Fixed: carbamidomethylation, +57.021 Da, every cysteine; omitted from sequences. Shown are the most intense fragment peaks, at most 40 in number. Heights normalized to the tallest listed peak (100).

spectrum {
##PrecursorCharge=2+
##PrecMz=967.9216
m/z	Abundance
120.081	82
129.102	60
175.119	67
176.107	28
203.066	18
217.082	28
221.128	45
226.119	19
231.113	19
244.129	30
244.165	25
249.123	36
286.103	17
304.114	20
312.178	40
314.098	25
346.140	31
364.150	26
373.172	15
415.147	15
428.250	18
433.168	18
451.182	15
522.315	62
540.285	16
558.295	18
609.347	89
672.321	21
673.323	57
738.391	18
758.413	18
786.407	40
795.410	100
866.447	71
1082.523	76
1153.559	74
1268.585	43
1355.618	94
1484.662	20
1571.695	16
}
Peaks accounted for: [(175.119, "y_1 +R"), (312.178, "y_2 +H"), (522.315, "y_4 +PI"), (609.347, "y_5 +S"), (738.391, "y_6 +E"), (795.410, "y_7 +G"), (866.447, "y_8 +A"), (1082.523, "y_10 +DT"), (1153.559, "y_11 +A"), (1268.585, "y_12 +D"), (1355.618, "y_13 +S"), (1484.662, "y_14 +E"), (1571.695, "y_15 +S"), (249.123, "b_2 +FT"), (364.150, "b_3 +D"), (451.182, "b_4 +S"), (231.113, "b_2-H2O"), (346.140, "b_3-H2O"), (433.168, "b_4-H2O"), (221.128, "a_2"), (203.066, "int. DS"), (217.082, "int. TD"), (286.103, "int. TDS-H2O"), (304.114, "int. TDS"), (120.081, "imm F")]
Candidates:
#1 FTDSESDADTAGESPIHR 99%
Calculated monoisotopic mass: 1933.8290 Da
Precursor mass error: -0.2 ppm
Cleavages seen: 14 of 17
Neutral mass: 1933.829 Da

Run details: The study's record names Spodoptera frugiperda and Trichoplusia ni. Sample details: strain: Sf21; material: cells; extract: tryptic peptides, high pH reversed-phase prefractionated; method: MaxQuant Andromeda peak list, HCD FTMS. Proteins were cut into peptides with trypsin. Processing: isotope clusters collapsed and converted to charge 1; other peaks left as measured.